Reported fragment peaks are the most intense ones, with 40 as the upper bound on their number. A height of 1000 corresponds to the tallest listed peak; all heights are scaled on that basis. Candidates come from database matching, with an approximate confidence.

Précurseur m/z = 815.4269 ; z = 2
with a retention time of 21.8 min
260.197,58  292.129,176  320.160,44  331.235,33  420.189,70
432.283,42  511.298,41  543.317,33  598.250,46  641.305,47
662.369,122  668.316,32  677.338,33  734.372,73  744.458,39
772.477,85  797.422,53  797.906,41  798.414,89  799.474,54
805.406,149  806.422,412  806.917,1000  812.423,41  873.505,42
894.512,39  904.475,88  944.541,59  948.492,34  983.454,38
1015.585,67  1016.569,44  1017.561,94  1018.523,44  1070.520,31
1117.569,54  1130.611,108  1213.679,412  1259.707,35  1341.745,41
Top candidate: QGGEKDAAEALQTALK
Assignment confidence: 99%
Theoretical neutral mass: 1628.8370 Da | Mass error: +1.4 ppm | Bonds covered: 9 of 15 | Protein match: Tetratricopeptide repeat protein (MXAN_5319, Q1D1K3) | Taxon: Myxococcus xanthus
Identified fragments:
260.197,58(y2)  292.129,176(none)  320.160,44(none)  331.235,33(y3)  420.189,70(none)
432.283,42(y4)  511.298,41(none)  543.317,33(y5-17)  598.250,46(b6-17)  641.305,47(b13-18(2+))
662.369,122(none)  668.316,32(none)  677.338,33(none)  734.372,73(none)  744.458,39(y7)
772.477,85(none)  797.422,53(none)  797.906,41(none)  798.414,89(none)  799.474,54(none)
805.406,149(none)  806.422,412(prec-18(2+))  806.917,1000(prec-17(2+))  812.423,41(none)  873.505,42(y8)
894.512,39(none)  904.475,88(none)  944.541,59(y9)  948.492,34(none)  983.454,38(none)
1015.585,67(y10)  1016.569,44(none)  1017.561,94(none)  1018.523,44(none)  1070.520,31(b11)
1117.569,54(none)  1130.611,108(y11)  1213.679,412(none)  1259.707,35(none)  1341.745,41(none)

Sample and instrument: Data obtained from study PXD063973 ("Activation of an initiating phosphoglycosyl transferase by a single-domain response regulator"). Organism(s): Myxococcus xanthus DK 1622. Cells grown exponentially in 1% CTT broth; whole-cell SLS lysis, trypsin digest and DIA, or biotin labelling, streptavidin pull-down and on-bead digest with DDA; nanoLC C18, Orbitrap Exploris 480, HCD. Sample details: strain: DK1622 background; material: cells. Protein cleavage by trypsin. MS instrument: Orbitrap Exploris 480 | fragmentation: HCD.